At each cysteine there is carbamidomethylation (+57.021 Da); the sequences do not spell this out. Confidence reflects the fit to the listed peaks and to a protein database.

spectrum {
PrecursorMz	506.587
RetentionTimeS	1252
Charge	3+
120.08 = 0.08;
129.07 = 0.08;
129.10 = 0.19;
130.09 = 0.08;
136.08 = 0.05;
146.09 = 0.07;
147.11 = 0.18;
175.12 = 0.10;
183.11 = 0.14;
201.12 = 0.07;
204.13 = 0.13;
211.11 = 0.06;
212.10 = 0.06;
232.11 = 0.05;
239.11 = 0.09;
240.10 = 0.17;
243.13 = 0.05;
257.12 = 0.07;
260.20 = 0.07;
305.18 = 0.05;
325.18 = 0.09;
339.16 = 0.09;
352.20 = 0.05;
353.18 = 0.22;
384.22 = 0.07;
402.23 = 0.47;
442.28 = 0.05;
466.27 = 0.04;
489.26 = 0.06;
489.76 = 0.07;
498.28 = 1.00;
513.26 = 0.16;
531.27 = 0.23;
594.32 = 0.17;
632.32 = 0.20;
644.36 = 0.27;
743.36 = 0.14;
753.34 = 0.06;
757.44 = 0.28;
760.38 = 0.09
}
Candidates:
1) EVQSSNLQNEELK (0.90)
Mods: none
Chemical formula: C62H104N18O26
Explained intensity: 21%
Backbone bonds with an ion: 4 of 12
Protein's organism: Caenorhabditis elegans
Measured neutral mass: 1516.739 Da
Labelled peaks: y(1)-18 (129.10), y(1)-17 (130.09), y(1) (147.11), a(2) (201.12), b(2)-18 (211.11), y(2) (260.20), b(3)-18 (339.16), y(5) (632.32), y(6)-17 (743.36), y(6) (760.38)

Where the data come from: Organism: Caenorhabditis elegans. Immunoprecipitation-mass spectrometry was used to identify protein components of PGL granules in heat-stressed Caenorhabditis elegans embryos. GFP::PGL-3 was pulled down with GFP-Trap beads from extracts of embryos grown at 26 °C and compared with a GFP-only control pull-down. Sample conditions: material: embryos; treatment: heat stress (26 °C); extract: GFP-Trap immunoprecipitation. Proteolysis was carried out with trypsin. Run on Orbitrap Exploris 480, fragmented with HCD.